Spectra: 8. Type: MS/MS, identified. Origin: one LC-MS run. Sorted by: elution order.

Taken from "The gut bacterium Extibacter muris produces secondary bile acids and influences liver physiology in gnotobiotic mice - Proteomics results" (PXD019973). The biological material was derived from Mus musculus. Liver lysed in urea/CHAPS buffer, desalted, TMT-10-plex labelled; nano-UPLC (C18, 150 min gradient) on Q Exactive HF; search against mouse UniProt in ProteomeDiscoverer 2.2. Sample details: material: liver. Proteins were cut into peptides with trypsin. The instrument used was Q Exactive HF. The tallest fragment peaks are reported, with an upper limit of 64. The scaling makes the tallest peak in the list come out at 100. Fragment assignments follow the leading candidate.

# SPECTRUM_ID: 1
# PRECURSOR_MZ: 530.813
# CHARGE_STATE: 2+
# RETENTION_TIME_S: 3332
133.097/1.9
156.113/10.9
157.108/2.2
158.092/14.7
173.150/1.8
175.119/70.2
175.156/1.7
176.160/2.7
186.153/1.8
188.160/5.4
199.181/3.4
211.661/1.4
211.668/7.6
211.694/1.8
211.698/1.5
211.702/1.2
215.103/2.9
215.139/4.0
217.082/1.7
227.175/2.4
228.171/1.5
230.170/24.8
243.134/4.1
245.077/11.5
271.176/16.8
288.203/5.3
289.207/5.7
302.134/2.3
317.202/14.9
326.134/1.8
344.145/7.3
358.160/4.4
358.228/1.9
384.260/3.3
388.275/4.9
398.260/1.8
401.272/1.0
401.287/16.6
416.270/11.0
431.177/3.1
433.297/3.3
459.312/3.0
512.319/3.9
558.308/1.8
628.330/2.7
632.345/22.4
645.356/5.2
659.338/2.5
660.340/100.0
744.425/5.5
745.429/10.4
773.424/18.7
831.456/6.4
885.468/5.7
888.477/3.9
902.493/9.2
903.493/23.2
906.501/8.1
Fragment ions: 175.119: y1 +R; 288.203: y2 +I; 401.287: y3 +I; 645.356: y5 +DE; 744.425: y6 +V; 317.202: b1 +[TMT6plex]-S; 416.270: b2 +V; 660.340: b4 +DE; 773.424: b5 +I; 157.108: y1-H2O; 158.092: y1-NH3; 271.176: y2-NH3; 384.260: y3-NH3; 512.319: y4-H2O; 628.330: y5-NH3; 398.260: b2-H2O; 289.207: a1; 388.275: a2; 632.345: a4; 745.429: a5; 199.181: II-CO internal; 215.103: VD internal; 215.139: EI-CO internal; 217.082: DE-CO internal; 227.175: II internal; 243.134: EI internal; 245.077: DE internal; 326.134: VDE-H2O internal; 344.145: VDE internal; 358.160: DEI internal; 230.170: tag ion
Possible sequences:
* [TMT6plex]-SVDEIIR (0.95)
Share of listed intensity explained: 78%
Bonds covered: 5 of 6
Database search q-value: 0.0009
Observed mass: 1059.611 Da
Stretches of unproven order: D3-E4

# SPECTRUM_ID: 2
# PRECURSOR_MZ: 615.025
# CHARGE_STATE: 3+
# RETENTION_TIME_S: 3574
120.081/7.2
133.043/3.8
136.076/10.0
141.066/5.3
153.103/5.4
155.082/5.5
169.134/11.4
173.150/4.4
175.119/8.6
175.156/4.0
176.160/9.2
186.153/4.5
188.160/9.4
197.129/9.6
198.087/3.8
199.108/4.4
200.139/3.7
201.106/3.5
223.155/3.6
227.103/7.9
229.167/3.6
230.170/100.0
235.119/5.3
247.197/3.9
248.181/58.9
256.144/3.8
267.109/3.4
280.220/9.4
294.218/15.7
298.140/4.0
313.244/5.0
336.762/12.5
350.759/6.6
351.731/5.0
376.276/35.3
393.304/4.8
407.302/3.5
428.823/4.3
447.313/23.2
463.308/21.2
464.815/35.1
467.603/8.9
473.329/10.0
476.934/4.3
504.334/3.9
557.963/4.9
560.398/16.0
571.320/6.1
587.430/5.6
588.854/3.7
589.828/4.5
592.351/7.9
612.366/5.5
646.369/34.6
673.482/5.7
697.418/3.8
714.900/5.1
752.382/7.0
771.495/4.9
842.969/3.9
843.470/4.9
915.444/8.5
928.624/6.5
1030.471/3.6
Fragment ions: 376.276: y1 +K[TMT6plex]; 463.308: y2 +S; 592.351: y3 +E; 752.382: y4 +C[Carbamidomethyl]; 915.444: y5 +Y; 1030.471: y6 +D; 587.430: b1 +[TMT6plex]-K[TMT6plex]; 294.218: b1++; 350.759: b2++ +L; 407.302: b3++ +L; 928.624: b4 +D; 464.815: b4++; 223.155: y2-H2O++; 133.043: imm. C(cam); 136.076: imm. Y; 230.170: tag ion
Possible sequences:
* [TMT6plex]-K[TMT6plex]LLDYC[Carbamidomethyl]ESK[TMT6plex] (0.99)
Share of listed intensity explained: 42%
Bonds covered: 8 of 8
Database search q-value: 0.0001
Observed mass: 1842.053 Da
Stretches of unproven order: none

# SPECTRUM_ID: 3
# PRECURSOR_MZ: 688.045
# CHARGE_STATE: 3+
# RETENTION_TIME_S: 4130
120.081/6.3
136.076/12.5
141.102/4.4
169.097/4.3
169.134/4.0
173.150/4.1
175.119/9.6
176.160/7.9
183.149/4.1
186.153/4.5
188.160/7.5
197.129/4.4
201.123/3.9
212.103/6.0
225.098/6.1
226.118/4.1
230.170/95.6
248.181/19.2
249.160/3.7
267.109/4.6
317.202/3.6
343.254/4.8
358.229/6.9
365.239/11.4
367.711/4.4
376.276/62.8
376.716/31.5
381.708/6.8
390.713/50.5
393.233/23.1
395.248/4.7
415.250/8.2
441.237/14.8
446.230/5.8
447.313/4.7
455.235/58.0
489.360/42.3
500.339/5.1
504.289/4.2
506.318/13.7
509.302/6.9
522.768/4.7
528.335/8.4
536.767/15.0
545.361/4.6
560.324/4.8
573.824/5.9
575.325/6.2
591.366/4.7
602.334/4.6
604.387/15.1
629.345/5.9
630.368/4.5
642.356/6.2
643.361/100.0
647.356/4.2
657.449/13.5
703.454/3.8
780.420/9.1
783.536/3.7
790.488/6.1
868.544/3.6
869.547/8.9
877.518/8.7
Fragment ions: 376.276: y1 +K[TMT6plex]; 489.360: y2 +L; 604.387: y3 +D; 703.454: y4 +V; 790.488: y5 +S; 877.518: y6 +S; 358.229: b1 +[TMT6plex]-Q; 415.250: b2 +G; 528.335: b3 +I; 643.361: b4 +D; 780.420: b5 +H; 390.713: b5++; 455.235: b6++ +E; 536.767: b7++ +Y; 381.708: b5-H2O++; 446.230: b6-H2O++; 500.339: a3; 201.123: LS internal; 267.109: HE internal; 136.076: imm. Y; 230.170: tag ion
Possible sequences:
* [TMT6plex]-QGIDHEYLSSVDLK[TMT6plex] (0.99)
Share of listed intensity explained: 63%
Bonds covered: 13 of 13
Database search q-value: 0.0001
Observed mass: 2061.113 Da
Stretches of unproven order: none

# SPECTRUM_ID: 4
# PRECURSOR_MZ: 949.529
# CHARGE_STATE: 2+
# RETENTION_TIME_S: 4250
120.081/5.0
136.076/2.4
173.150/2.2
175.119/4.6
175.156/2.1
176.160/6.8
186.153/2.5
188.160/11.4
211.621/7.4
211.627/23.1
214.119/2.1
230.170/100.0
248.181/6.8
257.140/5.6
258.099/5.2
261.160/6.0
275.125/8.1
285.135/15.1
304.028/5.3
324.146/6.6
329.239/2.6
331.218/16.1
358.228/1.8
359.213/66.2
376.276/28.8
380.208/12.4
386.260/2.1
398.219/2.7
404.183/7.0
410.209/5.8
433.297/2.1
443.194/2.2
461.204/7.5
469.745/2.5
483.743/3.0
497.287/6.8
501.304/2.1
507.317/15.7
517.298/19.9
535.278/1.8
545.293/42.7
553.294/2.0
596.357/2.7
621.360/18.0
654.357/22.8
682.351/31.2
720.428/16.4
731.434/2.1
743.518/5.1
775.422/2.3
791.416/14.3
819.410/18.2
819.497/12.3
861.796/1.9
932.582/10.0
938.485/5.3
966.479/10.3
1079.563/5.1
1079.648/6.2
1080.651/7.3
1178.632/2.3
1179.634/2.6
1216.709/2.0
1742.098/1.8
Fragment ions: 376.276: y1 +K[TMT6plex]; 507.317: y2 +M; 621.360: y3 +N; 720.428: y4 +V; 819.497: y5 +V; 932.582: y6 +L; 1079.648: y7 +F; 1216.709: y8 +H; 359.213: b1 +[TMT6plex]-E; 545.293: b2 +W; 682.351: b3 +H; 819.410: b4 +H; 966.479: b5 +F; 483.743: b5++; 1079.563: b6 +L; 1178.632: b7 +V; 331.218: a1; 517.298: a2; 654.357: a3; 791.416: a4; 938.485: a5; 214.119: VN internal; 257.140: HF-CO internal; 261.160: FL internal; 275.125: HH internal; 285.135: HF internal; 324.146: WH internal; 398.219: HFL internal; 461.204: WHH internal; 497.287: HFLV internal; 535.278: HHFL internal; 120.081: imm. F; 230.170: tag ion; 1080.651: y7 isotope; 1179.634: b7 isotope
Possible sequences:
* [TMT6plex]-EWHHFLVVNMK[TMT6plex] (0.99)
Share of listed intensity explained: 80%
Bonds covered: 10 of 10
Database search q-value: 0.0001
Observed mass: 1897.043 Da
Stretches of unproven order: none

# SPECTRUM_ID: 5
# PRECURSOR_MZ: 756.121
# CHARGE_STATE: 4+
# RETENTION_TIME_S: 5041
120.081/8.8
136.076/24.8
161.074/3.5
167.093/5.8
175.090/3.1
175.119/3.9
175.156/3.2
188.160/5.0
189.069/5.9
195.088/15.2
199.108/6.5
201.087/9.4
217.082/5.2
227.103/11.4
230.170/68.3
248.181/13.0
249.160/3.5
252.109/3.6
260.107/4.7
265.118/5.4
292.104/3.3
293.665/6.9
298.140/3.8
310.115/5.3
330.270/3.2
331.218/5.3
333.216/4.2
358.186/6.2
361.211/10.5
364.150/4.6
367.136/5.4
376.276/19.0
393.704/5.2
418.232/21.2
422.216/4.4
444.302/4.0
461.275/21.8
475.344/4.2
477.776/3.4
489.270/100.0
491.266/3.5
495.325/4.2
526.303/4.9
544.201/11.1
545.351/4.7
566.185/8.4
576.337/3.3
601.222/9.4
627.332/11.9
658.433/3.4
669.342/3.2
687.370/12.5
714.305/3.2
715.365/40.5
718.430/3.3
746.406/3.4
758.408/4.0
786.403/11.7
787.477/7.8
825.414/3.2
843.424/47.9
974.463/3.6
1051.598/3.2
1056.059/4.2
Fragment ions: 544.201: y5; 601.222: y6 +G; 714.305: y7 +L; 361.211: b1 +[TMT6plex]-M; 418.232: b2 +G; 489.270: b3 +A; 715.365: b5 +PE; 786.403: b6 +A; 843.424: b7 +G; 974.463: b8 +M; 217.082: y2-H2O; 825.414: b7-H2O; 333.216: a1; 461.275: a3; 687.370: a5; 758.408: a6; 161.074: GM-CO internal; 167.093: GH-CO internal; 189.069: GM internal; 195.088: GH internal; 199.108: PE-CO internal; 201.087: EA internal; 227.103: PE internal; 252.109: GHG internal; 260.107: AGM internal; 298.140: APE internal; 310.115: HGD internal; 364.150: AEY internal; 367.136: GHGD internal; 495.325: K[TMT6plex]H internal; 120.081: imm. F; 136.076: imm. Y; 230.170: tag ion
Possible sequences:
* [TMT6plex]-MGAPEAGMAEYLFDK[TMT6plex]HTLGHGDES (0.90)
Share of listed intensity explained: 75%
Bonds covered: 10 of 23
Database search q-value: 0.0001
Observed mass: 3020.455 Da
Stretches of unproven order: P4-E5, A9-T17, H20-S24

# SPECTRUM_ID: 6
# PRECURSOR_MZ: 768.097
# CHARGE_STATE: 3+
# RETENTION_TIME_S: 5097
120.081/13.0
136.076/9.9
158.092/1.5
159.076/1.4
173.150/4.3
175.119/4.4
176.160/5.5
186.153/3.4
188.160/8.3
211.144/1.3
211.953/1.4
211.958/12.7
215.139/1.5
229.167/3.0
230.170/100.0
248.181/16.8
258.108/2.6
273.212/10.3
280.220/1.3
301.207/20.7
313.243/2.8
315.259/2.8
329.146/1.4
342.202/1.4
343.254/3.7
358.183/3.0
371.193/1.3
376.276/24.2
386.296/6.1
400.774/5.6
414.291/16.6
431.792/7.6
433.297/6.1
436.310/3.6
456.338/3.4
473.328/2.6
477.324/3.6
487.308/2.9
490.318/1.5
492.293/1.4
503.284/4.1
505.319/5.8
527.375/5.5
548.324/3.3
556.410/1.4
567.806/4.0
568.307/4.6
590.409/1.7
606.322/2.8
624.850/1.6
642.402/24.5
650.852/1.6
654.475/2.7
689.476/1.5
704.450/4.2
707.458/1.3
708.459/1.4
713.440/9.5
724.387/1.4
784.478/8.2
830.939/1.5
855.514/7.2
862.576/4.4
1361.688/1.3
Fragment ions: 376.276: y1 +K[TMT6plex]; 505.319: y2 +E; 862.576: y3 +K[TMT6plex]; 431.792: y3++; 650.852: y6++ +YC[Carbamidomethyl]D; 724.387: y7++ +F; 830.939: y10++ +AAA; 301.207: b1 +[TMT6plex]-A; 414.291: b2 +L; 527.375: b3 +L; 642.402: b4 +D; 713.440: b5 +A; 784.478: b6 +A; 855.514: b7 +A; 487.308: y2-H2O; 273.212: a1; 386.296: a2; 258.108: DAA internal; 329.146: DAAA internal; 342.202: LLD internal; 371.193: LDAA internal; 120.081: imm. F; 136.076: imm. Y; 230.170: tag ion
Possible sequences:
* [TMT6plex]-ALLDAAAFYC[Carbamidomethyl]DK[TMT6plex]EK[TMT6plex] (0.99)
Share of listed intensity explained: 67%
Bonds covered: 11 of 13
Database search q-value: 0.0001
Observed mass: 2301.269 Da
Stretches of unproven order: Y9-D11

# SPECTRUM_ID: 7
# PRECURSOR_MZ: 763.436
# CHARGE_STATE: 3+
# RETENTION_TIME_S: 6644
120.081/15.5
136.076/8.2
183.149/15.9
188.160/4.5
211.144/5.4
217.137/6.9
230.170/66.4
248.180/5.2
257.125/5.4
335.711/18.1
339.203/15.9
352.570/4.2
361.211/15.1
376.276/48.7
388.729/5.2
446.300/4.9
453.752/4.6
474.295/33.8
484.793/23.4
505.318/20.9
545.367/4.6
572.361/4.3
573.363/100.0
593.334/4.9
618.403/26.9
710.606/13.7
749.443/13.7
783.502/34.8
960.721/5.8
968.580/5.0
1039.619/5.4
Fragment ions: 376.276: y1 +K[TMT6plex]; 505.318: y2 +E; 618.403: y3 +L; 749.443: y4 +M; 361.211: b1 +[TMT6plex]-M; 474.295: b2 +I; 573.363: b3 +V; 783.502: b5 +PL; 968.580: b7 +QG; 1039.619: b8 +A; 446.300: a2; 545.367: a3; 183.149: PL-CO internal; 211.144: PL internal; 257.125: QGA internal; 339.203: PLQ internal; 230.170: tag ion
Possible sequences:
* [TMT6plex]-MIVPLQGAQMLQMLEK[TMT6plex] (0.99)
Share of listed intensity explained: 77%
Bonds covered: 10 of 15
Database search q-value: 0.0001
Observed mass: 2287.286 Da
Stretches of unproven order: P4-L5, Q6-G7, Q9-Q12

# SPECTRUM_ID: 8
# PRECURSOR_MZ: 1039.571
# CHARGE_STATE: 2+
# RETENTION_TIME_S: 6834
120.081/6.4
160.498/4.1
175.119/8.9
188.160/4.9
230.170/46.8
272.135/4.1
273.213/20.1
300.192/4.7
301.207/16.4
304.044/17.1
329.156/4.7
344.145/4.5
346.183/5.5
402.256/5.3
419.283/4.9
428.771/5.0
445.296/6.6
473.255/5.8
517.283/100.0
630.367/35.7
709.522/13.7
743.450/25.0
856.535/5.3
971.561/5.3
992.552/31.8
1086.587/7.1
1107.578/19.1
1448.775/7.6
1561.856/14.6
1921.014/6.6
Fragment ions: 175.119: y1 +R; 346.183: y3 +GN; 992.552: y9; 1107.578: y10 +D; 1448.775: y13 +LLD; 1561.856: y14 +L; 301.207: b1 +[TMT6plex]-A; 402.256: b2 +T; 517.283: b3 +D; 630.367: b4 +L; 743.450: b5 +L; 856.535: b6 +L; 971.561: b7 +D; 1086.587: b8 +D; 272.135: y2-NH3; 329.156: y3-NH3; 273.213: a1; 300.192: SLV internal; 344.145: LDD internal; 120.081: imm. F; 230.170: tag ion
Possible sequences:
* [TMT6plex]-ATDLLLDDSLVSLFGNR (0.99)
Share of listed intensity explained: 85%
Bonds covered: 10 of 16
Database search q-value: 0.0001
Observed mass: 2077.127 Da
Stretches of unproven order: S9-F14, G15-N16